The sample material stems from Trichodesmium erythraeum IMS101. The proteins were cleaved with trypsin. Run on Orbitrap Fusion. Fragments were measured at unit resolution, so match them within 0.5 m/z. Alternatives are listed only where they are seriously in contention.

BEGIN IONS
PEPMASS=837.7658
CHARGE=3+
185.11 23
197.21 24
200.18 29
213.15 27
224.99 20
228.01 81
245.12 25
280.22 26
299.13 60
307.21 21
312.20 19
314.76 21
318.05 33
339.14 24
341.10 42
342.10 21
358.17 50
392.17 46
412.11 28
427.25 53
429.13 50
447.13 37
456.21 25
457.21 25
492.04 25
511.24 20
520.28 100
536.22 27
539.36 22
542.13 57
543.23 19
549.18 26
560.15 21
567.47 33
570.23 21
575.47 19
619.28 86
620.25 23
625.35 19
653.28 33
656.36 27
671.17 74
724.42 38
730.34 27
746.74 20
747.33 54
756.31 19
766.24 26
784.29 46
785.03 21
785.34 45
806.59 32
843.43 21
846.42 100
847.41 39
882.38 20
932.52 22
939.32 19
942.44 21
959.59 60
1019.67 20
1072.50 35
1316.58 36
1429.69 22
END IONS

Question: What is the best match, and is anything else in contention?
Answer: [Gln->pyro-Glu]-QLSDDEIAQVIDEIIVQVGASSAK, probability 99%

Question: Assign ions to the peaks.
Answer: y_2-H2O at 200.18; b_2 at 224.99; b_3 at 312.20; y_4 at 392.17; b_4 at 427.25; y_6 at 520.28; b_5 at 542.13; b_5 isotope at 543.23; y_7 at 619.28; y_7 isotope at 620.25; b_6 at 671.17; y_8-NH3 at 730.34; y_8 at 747.33; b_7-H2O at 766.24; b_7 at 784.29; y_9 at 846.42; y_9 isotope at 847.41; y_10-NH3 at 942.44; y_10 at 959.59; y_11 at 1072.50; y_13 at 1316.58; y_14 at 1429.69

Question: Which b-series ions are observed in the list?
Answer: b2, b3, b4, b5, b6 and b7.